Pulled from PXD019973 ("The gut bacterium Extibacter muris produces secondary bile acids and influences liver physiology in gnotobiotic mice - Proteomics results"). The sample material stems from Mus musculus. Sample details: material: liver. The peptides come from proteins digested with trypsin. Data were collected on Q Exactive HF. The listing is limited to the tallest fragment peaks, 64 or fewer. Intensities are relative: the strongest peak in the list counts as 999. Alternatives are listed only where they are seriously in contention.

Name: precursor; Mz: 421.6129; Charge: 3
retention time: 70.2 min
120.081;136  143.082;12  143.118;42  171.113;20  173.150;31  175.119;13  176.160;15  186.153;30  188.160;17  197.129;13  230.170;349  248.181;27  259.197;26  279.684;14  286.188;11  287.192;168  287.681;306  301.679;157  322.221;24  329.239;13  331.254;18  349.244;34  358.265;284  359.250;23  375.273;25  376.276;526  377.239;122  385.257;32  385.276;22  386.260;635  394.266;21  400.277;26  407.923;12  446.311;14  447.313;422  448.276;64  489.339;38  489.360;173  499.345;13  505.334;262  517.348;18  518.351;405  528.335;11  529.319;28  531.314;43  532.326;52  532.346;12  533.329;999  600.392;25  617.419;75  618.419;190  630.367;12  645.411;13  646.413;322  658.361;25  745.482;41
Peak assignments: 120.08 = F immonium, 143.08 = int. AA, 143.12 = int. VA-CO, 171.11 = int. VA, 230.17 = whole tag, 259.20 = a1, 287.19 = b1, 358.27 = a2, 359.25 = y1-NH3, 376.28 = y1, 386.26 = b2, 447.31 = y2, 505.33 = a3, 518.35 = y3, 533.33 = b3, 600.39 = y4-NH3, 617.42 = y4, 618.42 = a4, 646.41 = b4, 745.48 = b5
Plausible peptides:
- (tmt)-GVFIVAAK(tmt), 99%
Calculated monoisotopic mass: 1261.8164 Da; Share of listed intensity explained: 77%; Bonds covered: 7 of 7; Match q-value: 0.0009; Taxon: Mus musculus; Residues whose order the peaks leave open: none